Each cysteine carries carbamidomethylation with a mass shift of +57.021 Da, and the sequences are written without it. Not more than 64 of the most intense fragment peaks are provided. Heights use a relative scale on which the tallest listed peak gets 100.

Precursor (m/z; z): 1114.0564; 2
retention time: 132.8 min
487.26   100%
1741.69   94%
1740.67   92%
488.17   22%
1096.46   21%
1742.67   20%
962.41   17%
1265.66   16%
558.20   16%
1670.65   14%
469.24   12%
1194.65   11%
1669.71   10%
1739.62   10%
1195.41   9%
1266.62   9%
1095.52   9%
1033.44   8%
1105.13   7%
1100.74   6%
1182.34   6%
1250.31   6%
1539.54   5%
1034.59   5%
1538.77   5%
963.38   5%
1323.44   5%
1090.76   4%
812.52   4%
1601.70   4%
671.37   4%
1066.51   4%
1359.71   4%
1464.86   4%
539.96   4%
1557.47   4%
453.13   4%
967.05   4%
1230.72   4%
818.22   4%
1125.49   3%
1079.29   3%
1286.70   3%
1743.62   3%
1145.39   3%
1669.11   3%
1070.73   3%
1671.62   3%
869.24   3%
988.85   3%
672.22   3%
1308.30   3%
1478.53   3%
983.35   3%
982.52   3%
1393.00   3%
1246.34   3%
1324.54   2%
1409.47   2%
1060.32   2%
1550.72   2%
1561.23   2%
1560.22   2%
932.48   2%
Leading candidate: [Carbamyl]-YADTLFDILVAGSM[Oxidation]LAPGGTR
Estimated confidence: 40%
Peaks accounted for: 487.26 = y5 | 1741.69 = b16 isotope | 1740.67 = b16 | 488.17 = y5 isotope | 962.41 = y10 | 1265.66 = b11 | 558.20 = y6 | 469.24 = y5-H2O | 1194.65 = b10 | 1669.71 = b15 | 1266.62 = b11 isotope | 1095.52 = b9 | 1033.44 = y11 | 1105.13 = parent-H2O++ | 1034.59 = y11 isotope | 1538.77 = b14-H2O | 963.38 = y10 isotope | 671.37 = y7 | 818.22 = y8 | 869.24 = b7 | 982.52 = b8

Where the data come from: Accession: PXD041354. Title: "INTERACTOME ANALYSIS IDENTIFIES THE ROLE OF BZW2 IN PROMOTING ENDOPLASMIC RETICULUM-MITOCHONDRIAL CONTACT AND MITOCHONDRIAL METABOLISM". The biological material was derived from Homo sapiens. Sample details: strain: HEK293; material: cells; genotype: stable BZW2 expression; extract: anti-FLAG immunoprecipitation. Proteolysis was carried out with trypsin. Instrument = Orbitrap Fusion; fragmentation = CID. MS2 resolution: low (0.5 m/z tolerance).